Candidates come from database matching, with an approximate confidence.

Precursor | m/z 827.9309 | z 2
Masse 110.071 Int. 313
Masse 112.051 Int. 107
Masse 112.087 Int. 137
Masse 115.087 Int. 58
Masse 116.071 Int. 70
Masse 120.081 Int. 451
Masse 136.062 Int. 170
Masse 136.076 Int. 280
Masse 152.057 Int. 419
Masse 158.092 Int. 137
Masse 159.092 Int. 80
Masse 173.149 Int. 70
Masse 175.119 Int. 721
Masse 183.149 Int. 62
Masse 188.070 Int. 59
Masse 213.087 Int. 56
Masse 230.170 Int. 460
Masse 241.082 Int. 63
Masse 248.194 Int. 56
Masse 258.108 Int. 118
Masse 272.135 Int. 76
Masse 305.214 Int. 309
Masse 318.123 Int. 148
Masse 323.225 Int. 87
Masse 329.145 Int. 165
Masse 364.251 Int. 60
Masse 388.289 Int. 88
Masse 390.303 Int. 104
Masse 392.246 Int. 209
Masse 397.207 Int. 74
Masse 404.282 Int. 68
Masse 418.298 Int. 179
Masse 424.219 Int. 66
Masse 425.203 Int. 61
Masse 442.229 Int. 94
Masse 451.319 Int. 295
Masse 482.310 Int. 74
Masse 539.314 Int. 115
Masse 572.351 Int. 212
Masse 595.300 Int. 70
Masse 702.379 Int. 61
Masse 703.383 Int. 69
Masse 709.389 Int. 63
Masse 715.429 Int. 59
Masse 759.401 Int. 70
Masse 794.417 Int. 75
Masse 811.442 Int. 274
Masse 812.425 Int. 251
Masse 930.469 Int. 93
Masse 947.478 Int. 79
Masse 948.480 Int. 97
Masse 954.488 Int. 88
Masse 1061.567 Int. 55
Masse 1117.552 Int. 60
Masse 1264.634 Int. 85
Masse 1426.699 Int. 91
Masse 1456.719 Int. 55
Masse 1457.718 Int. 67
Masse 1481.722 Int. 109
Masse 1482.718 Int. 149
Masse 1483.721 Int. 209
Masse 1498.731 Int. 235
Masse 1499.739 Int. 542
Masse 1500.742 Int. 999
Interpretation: [+304.2071]-SFYGSTLFLC[+57.0215]R
Probability correct: 0.99
PTMs: a TMTpro tag on the N-terminus and carbamidomethylation on C10; Monoisotopic mass: 1653.8510 Da; Precursor mass error: -2.2 ppm; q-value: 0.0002; From protein: Fatty acid synthase (FASN, P49327); Position in protein: 1394-1404; Neutral mass: 1653.847 Da; Residues whose order the peaks leave open: S5-T6, F8-C10
Assignments: 112.087 is immonium R-17; 120.081 is immonium F; 136.076 is immonium Y; 158.092 is y1-17; 175.119 is y1; 305.214 is whole tag; 318.123 is y2-17; 364.251 is a1; 392.246 is b1; 539.314 is b2; 595.300 is y4; 702.379 is b3; 759.401 is b4; 947.478 is b6

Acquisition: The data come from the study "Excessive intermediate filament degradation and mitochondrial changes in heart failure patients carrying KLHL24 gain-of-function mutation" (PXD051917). Sample: Homo sapiens. The study asks how a gain-of-function mutation in the ubiquitin ligase adaptor KLHL24 causes heart failure. It compares patient-derived induced pluripotent stem cell cardiomyocytes carrying the mutation with gene-repaired isogenic controls by TMT proteomics, and patient left ventricle tissue with control tissue by label-free proteomics. Cleavage enzyme: trypsin. These are HCD spectra acquired on Orbitrap Exploris 480.